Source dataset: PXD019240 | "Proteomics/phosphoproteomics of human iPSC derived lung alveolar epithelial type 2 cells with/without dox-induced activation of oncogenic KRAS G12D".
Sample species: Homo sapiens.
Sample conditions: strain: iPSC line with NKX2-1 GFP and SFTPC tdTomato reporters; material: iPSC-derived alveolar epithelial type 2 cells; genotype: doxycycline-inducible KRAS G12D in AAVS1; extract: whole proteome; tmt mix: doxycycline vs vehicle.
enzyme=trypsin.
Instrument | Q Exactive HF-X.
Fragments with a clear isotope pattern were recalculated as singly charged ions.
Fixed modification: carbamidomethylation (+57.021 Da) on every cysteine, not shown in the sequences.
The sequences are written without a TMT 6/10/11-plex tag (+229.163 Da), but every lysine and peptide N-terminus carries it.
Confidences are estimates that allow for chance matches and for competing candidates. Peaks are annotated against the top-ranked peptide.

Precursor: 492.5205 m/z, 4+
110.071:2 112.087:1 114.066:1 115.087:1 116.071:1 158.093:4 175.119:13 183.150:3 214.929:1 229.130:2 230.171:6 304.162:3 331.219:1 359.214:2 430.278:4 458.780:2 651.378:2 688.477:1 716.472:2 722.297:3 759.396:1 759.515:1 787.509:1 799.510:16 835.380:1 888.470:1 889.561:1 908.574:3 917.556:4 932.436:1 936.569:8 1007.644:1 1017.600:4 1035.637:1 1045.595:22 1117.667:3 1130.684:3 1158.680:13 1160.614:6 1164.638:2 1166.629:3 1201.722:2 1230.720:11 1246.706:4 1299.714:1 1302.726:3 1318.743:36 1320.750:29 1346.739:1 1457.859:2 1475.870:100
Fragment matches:
ion	m/z
H immonium	110.07
R-NH3 immonium	112.09
y1-NH3	158.09
y1	175.12
whole tag	230.17
y2	304.16
y6	722.30
b3	799.51
y7	835.38
b12-NH3++	888.47
a4	908.57
y8	932.44
b4	936.57
a5	1007.64
b5	1035.64
Proposed sequence: KPDHVPISSEDER
Probability: 0.99
Calculated monoisotopic mass: 1966.0525 Da
Error: +0.2 ppm
Explained intensity: 19%
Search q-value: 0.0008
Protein match: Ubiquitin-like modifier-activating enzyme 6 (UBA6, A0AVT1)
Position in protein: 810-822
Taxon: Homo sapiens
Precursor neutral mass: 1966.053 Da
Order not fixed by the main ion series: K1-D3, S8-D11